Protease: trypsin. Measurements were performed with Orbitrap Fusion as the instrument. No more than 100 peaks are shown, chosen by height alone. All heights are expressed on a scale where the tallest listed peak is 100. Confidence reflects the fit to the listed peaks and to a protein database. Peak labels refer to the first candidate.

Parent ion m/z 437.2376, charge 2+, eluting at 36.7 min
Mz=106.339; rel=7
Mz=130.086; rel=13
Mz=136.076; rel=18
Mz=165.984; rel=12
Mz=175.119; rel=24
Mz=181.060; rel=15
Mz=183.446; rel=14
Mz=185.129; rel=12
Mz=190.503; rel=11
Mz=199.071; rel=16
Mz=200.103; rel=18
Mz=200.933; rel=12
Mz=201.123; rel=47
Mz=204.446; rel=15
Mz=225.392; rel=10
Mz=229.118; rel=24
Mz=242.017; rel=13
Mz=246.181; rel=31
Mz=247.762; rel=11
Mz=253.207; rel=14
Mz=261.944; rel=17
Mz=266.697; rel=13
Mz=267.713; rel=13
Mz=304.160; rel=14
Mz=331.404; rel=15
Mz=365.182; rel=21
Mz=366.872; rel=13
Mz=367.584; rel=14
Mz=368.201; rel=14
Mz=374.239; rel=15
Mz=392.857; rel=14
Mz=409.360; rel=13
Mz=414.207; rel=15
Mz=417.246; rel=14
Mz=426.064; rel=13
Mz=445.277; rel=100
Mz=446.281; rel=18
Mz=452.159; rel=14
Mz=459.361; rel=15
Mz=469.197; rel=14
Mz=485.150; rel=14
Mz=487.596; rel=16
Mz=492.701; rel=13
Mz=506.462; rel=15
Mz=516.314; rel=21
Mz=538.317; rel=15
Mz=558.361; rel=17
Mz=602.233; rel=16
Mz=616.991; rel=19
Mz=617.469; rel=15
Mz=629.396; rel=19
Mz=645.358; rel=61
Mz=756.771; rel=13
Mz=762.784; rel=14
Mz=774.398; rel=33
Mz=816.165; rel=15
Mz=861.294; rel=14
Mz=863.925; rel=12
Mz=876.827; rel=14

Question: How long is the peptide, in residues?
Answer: Number of residues: 7.

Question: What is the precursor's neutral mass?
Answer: That works out to 872.461 Da: (m/z − 1.00728) × 2.

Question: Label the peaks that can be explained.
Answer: 175.119 y1+; 304.160 y2+; 417.246 y3+; 516.314 y4+; 645.358 y5+; 774.398 y6+; 229.118 b2+; 201.123 a2+

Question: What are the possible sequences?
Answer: VEEVLER (0.99)

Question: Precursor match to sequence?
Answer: With a calculated m/z of 437.2374, the error comes to +0.3 ppm.

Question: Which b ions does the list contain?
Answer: b2.

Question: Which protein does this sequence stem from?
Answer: WH1 domain-containing protein (CHLRE_07g339250v5, A0A2K3DKF3), residues 113 to 119.